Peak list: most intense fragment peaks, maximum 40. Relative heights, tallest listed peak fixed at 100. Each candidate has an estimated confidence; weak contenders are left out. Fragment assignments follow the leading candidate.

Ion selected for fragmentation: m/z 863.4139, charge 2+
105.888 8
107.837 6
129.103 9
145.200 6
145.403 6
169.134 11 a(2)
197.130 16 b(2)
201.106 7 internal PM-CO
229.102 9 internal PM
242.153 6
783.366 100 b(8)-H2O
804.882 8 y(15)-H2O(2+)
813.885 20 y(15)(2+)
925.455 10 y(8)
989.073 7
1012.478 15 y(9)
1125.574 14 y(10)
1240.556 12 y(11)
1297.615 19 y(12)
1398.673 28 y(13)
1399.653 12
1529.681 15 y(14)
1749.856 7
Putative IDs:
1. VPMTGDLSTGNTFETR [99%]
Modifications: none | Chemical formula: C72H116N20O27S | Calculated mass: 1724.8039 Da | Error: +5.4 ppm | Intensity explained: 81% | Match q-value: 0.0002 | Source protein: Cytochrome b translational activator protein CBS1, mitochondrial (CBS1, P14066) | Observed mass: 1724.813 Da | Order not fixed by the main ion series: T9-R16

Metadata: The sample material stems from Saccharomyces cerevisiae. Conditions of this sample: material: mitochondria; genotype: wild type; method: Orbitrap Exploris 480, DDA positive mode. The protein sample was treated with trypsin for digestion. Acquired with HCD fragmentation.